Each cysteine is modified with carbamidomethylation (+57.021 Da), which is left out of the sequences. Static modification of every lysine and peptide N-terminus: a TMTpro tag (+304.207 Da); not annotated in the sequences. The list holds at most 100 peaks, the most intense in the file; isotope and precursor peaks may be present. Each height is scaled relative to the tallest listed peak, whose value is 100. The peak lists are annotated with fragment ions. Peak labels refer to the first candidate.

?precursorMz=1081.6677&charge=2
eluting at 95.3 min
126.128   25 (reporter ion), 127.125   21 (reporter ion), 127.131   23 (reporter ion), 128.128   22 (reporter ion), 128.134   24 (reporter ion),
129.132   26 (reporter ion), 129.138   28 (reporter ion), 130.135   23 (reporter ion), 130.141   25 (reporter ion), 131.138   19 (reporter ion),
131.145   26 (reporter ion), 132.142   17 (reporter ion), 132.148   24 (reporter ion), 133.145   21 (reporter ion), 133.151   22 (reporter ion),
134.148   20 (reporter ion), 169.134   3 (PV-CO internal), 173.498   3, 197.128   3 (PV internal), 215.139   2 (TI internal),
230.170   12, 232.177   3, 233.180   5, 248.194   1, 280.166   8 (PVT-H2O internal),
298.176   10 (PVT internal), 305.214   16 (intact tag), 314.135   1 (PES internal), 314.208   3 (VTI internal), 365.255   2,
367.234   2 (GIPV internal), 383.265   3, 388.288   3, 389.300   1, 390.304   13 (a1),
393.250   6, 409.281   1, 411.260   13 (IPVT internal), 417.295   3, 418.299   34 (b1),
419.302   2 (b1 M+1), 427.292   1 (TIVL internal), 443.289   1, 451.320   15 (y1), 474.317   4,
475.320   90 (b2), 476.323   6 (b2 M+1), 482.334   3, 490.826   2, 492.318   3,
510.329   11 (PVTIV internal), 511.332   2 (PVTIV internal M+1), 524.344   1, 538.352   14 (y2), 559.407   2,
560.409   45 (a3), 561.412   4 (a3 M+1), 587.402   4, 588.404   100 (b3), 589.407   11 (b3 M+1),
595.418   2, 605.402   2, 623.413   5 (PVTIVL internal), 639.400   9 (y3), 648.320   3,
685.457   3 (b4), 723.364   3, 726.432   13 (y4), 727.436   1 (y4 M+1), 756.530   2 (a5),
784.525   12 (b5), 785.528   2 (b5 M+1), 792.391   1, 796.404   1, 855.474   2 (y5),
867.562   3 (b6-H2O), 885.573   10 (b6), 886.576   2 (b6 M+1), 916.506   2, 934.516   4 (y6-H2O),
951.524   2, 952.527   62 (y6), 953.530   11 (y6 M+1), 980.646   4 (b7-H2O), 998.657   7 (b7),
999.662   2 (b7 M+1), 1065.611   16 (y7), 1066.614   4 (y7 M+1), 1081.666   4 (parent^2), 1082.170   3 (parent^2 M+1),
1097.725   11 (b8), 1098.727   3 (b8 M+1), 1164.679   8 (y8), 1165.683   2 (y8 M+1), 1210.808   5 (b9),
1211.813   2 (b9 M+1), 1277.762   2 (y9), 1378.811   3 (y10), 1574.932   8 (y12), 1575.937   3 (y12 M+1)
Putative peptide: LGIPVTIVLPESTSK, almost certain, 99%
Mods: only the fixed ones; Calculated mass: 2161.3219 Da; Mass error: -0.5 ppm; Bond coverage: 14 of 14; From protein: Serine dehydratase-like (Sdsl, A0A6N3IN21); Position in protein: 86-100

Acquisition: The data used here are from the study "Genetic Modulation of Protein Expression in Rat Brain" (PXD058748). The sample originates from Rattus norvegicus. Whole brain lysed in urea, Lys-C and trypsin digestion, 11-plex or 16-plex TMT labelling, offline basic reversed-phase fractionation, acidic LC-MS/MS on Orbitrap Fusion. The sample: material: whole brain. Proteins were proteolysed with trypsin. Peptides were fragmented with HCD and the spectra were recorded on Orbitrap Fusion.